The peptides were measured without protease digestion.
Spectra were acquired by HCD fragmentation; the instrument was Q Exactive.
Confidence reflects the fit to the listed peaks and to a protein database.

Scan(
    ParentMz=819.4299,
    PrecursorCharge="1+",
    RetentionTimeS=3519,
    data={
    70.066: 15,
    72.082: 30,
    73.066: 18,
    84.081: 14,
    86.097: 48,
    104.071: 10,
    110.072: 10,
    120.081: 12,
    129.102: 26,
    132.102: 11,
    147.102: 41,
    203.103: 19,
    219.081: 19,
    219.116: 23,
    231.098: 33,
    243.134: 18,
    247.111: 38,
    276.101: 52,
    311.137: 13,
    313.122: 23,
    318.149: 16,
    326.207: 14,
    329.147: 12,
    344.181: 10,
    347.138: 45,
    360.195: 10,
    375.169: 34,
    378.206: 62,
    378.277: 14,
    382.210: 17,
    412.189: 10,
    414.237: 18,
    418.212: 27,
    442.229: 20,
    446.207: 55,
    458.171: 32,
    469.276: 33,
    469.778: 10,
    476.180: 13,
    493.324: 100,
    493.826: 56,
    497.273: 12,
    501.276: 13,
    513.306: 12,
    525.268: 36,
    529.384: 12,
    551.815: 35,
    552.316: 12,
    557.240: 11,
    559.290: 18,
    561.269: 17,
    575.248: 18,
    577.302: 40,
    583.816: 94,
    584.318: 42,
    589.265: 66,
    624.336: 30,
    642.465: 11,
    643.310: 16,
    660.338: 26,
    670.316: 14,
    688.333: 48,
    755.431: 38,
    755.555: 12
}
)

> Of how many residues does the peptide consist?
The peptide is 8 residues long.

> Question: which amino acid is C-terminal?
Leucine or isoleucine (L/I)

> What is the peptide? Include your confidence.
LEAGAM[Oxidation]VL (99%)

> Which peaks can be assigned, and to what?
ion	m/z
y1	132.102
y3	378.206
y6	577.302
b2	243.134
b5	442.229
b6	589.265
b7	688.333
y3-H2O	360.195
y6-CH4SO	513.306
b6-CH4SO	525.268
b7-CH4SO	624.336
b7-H2O	670.316
a5	414.237
a6	561.269
a7	660.338
p-CH4SO	755.431
int. GAM[Oxidation]	276.101
int. AM[Oxidation]V	318.149
int. EAGA	329.147
int. AGAM[Oxidation]	347.138
int. GAM[Oxidation]V	375.169
Imm-V	72.082
Imm-L/I	86.097

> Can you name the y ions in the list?
y1, y3 and y6.

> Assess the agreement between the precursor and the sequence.
The calculated value is m/z 819.4281, and the resulting error is +2.2 ppm.